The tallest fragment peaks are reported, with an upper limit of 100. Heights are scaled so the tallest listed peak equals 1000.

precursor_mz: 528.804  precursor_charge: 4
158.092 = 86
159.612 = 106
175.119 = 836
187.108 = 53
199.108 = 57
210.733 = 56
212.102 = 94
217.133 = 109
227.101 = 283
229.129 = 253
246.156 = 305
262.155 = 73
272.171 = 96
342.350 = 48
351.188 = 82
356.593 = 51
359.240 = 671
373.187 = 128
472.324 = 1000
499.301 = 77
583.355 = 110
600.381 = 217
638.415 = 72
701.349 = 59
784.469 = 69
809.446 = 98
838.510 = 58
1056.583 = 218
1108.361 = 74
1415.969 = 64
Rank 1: KTLQALEFHTVPFQLLAR
P(correct): 90%
Formula: C99H158N26O25; Monoisotopic mass: 2111.1891 Da; Cleavages seen: 5 of 17; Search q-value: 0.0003; Precursor neutral mass: 2111.187 Da; Stretches of unproven order: K1-F13
Interpreted peaks: 158.092 = y1-NH3, 175.119 = y1, 229.129 = y2-NH3, 246.156 = y2, 359.240 = y3, 373.187 = int PFQ, 472.324 = y4, 583.355 = y5-NH3, 600.381 = y5

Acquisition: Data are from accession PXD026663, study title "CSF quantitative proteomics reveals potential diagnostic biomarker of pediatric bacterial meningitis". The sample was prepared from Homo sapiens. Sample conditions: material: cerebrospinal fluid. The protein sample was treated with trypsin for digestion. Data were collected on Q Exactive. Fragment m/z values are singly charged equivalents where a charge could be assigned, and as recorded otherwise.